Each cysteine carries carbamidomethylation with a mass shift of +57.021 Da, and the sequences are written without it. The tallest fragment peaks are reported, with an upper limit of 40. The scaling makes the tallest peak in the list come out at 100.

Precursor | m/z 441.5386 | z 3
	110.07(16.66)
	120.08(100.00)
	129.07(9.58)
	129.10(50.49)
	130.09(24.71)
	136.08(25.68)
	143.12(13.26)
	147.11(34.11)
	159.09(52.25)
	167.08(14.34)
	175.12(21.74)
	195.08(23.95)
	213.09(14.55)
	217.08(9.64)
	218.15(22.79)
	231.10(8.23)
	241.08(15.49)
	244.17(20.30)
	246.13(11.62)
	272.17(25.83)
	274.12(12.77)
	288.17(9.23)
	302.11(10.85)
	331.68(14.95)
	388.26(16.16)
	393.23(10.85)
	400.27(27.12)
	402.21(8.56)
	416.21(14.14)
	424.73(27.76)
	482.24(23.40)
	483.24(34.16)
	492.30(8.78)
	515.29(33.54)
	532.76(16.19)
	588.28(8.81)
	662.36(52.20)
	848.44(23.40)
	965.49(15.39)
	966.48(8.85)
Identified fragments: y1 at 175.12; y2 at 272.17; y3 at 400.27; y4 at 515.29; y5 at 662.36; y5(2+) at 331.68; y6 at 848.44; y6(2+) at 424.73; y7(2+) at 482.24; y8(2+) at 532.76; y6-NH3(2+) at 416.21; y9-H2O(2+) at 588.28; b2-H2O at 241.08; a2 at 231.10; TD internal at 217.08; DW-CO internal at 274.12; DW internal at 302.11; imm F at 120.08; imm W at 159.09
Hits: {"EETDWFDKPR": "99%"}
Theoretical neutral mass: 1321.5939 Da; Share of listed intensity explained: 56%; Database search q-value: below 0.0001; Measured neutral mass: 1321.594 Da

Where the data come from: Organisms in this study: Homo sapiens and Mus musculus. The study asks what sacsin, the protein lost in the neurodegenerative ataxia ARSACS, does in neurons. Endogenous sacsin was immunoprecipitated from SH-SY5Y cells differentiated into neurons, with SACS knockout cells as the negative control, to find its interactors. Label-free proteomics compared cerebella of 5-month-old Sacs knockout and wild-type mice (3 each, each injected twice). The digest was prepared with trypsin. The method of fragmentation was HCD.